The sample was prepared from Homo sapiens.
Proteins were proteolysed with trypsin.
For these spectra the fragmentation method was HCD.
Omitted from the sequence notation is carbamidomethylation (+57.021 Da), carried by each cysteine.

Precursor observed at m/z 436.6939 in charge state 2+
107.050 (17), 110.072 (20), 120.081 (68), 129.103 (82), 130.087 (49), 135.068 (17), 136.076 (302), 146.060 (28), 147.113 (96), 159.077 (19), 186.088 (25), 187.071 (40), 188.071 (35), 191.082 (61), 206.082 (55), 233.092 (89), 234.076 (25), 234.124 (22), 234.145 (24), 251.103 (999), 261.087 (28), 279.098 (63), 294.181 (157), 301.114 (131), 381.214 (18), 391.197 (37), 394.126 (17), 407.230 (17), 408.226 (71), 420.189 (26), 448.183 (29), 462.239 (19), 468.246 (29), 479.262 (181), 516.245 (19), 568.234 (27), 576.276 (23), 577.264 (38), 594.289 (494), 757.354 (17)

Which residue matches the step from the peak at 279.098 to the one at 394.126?
The gap is 115.028, which matches aspartate (D), residue mass 115.027.

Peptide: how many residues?
7 residues in total.

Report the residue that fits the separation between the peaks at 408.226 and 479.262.
The spacing of 71.036 matches alanine (A), whose residue mass is 71.037.

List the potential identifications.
{"DYDANFK": "confident"}

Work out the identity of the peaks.
147.113 → y(1)
294.181 → y(2)
408.226 → y(3)
479.262 → y(4)
594.289 → y(5)
757.354 → y(6)
279.098 → b(2)
394.126 → b(3)
129.103 → y(1)-H2O
130.087 → y(1)-NH3
391.197 → y(3)-NH3
462.239 → y(4)-NH3
576.276 → y(5)-H2O
577.264 → y(5)-NH3
261.087 → b(2)-H2O
251.103 → a(2)
159.077 → internal DA-CO
186.088 → internal AN
187.071 → internal DA
301.114 → internal DAN
448.183 → internal DANF
120.081 → Imm-F
136.076 → Imm-Y

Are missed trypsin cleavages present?
None present.